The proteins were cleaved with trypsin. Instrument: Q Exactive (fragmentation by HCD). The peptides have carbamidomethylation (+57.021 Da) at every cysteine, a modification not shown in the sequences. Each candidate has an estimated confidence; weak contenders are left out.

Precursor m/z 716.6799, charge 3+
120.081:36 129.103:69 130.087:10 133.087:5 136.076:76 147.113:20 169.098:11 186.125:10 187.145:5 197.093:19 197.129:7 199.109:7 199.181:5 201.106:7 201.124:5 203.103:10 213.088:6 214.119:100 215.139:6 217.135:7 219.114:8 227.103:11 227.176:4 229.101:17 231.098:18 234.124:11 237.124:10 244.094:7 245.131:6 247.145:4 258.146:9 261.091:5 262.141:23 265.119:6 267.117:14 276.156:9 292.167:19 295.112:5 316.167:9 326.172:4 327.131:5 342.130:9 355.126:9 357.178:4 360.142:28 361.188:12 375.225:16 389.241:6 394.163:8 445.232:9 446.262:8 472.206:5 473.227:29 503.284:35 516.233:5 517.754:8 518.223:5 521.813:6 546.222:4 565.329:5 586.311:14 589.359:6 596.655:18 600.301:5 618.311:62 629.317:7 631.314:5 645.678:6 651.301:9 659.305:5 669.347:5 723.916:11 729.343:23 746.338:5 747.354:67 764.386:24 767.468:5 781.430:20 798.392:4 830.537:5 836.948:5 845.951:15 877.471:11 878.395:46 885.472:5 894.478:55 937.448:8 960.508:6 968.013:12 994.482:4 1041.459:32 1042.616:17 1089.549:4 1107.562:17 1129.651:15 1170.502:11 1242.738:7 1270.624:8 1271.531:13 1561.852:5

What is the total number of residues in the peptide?
Number of residues: 18.

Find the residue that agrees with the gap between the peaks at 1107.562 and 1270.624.
The two peaks differ by 163.062; this matches tyrosine (Y), residue mass 163.063.

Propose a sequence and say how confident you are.
YKPMMIITEYMEN(deam)GALDK (probable)

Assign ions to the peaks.
129.10 = y1-H2O; 130.09 = y1-NH3; 136.08 = Y immonium; 147.11 = y1; 244.09 = int N(deam)GA; 262.14 = y2; 292.17 = b2; 357.18 = int N(deam)GAL; 360.14 = int PMM; 375.23 = y3; 394.16 = int TEY; 446.26 = y4; 473.23 = int PMMI; 503.28 = y5; 586.31 = int PMMII; 600.30 = y6-H2O; 618.31 = y6; 651.30 = b5; 729.34 = y7-H2O; 747.35 = y7; 764.39 = b6; 877.47 = b7; 878.40 = y8; 960.51 = b8-H2O; 1041.46 = y9; 1089.55 = b9-H2O; 1107.56 = b9; 1170.50 = y10; 1270.62 = b10

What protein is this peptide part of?
Ephrin type-A receptor 2 (EPHA2, P29317), residues 685 to 702.

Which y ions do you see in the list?
y1, y2, y3, y4, y5, y6, y7, y8, y9 and y10.